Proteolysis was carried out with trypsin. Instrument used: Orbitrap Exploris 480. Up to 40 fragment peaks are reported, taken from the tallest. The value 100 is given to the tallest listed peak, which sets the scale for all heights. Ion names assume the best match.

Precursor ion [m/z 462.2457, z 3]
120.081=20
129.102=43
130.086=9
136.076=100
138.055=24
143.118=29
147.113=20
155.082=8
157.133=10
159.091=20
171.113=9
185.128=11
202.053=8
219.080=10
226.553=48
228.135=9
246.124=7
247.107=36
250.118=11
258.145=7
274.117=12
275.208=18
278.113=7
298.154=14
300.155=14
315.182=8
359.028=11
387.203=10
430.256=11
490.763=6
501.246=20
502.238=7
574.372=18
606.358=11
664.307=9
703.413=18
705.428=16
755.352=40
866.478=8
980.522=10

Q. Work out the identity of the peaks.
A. y1 at 147.113, y2 at 275.208, y4 at 574.372, y5 at 703.413, y6 at 866.478, y7 at 980.522, y7++ at 490.763, y1-H2O at 129.102, y1-NH3 at 130.086, b2-H2O at 274.117, b3-H2O at 387.203, b4-H2O at 501.246, b5-H2O at 664.307, int(IN) at 228.135, int(NY-CO) at 250.118, int(NY) at 278.113, int(WK) at 315.182, imm. Y at 136.076, imm. W at 159.091

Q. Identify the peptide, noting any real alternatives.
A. QYINYELWKK [0.99]

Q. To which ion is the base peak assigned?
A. Peak at m/z 136.076, assigned imm. Y: the immonium ion of tyrosine.

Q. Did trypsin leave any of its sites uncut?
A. The count is 1, after K9.